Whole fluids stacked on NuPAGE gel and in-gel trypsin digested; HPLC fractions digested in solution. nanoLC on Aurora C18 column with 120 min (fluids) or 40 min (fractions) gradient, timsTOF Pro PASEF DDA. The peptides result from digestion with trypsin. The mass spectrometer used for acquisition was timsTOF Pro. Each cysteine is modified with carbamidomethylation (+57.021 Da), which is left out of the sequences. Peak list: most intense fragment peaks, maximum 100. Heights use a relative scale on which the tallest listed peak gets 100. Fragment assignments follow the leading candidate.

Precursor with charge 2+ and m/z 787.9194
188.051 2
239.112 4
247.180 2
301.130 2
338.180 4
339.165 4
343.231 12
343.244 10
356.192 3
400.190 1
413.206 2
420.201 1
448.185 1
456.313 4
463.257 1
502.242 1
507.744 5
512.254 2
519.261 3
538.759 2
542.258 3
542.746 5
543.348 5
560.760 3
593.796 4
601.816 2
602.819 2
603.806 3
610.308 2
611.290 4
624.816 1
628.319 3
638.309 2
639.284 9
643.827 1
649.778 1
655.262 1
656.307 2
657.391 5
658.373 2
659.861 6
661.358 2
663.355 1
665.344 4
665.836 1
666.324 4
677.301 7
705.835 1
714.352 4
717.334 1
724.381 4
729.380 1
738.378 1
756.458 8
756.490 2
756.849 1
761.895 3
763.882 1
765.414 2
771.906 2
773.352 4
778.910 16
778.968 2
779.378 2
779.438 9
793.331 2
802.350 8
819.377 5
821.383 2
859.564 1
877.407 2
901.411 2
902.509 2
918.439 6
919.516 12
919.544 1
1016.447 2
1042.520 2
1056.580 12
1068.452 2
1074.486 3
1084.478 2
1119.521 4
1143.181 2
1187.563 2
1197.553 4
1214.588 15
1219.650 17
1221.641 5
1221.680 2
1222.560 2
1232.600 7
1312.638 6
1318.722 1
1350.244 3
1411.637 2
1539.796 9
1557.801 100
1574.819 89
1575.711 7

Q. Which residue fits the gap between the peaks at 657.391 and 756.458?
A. Measured gap 99.067 versus residue mass 99.068: a match to valine (V).

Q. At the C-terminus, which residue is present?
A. Lysine, i.e. K.

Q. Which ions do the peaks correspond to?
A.
343.231 y3 +PVK
456.313 y4 +L
543.348 y5 +S
657.391 y6 +N
756.458 y7 +V
919.516 y8 +Y
1056.580 y9 +H
1219.650 y10 +Y
1318.722 y11 +V
659.861 y11^2
356.192 b3 +QQV
519.261 b4 +Y
656.307 b5 +H
819.377 b6 +Y
918.439 b7 +V
1119.521 b9 +NS
1232.600 b10 +L
665.344 b11^2 +P
902.509 y8-17
601.816 y10-17^2
239.112 b2-18
338.180 b3-18
339.165 b3-17
638.309 b5-18
639.284 b5-17
802.350 b6-17
901.411 b7-17
507.744 b8-18^2
1214.588 b10-18
1312.638 b11-17
628.319 a5
778.910 prec-18^2
1574.819 prec

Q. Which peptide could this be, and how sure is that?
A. QQVYHYVNSLPVK
Estimated confidence: 0.99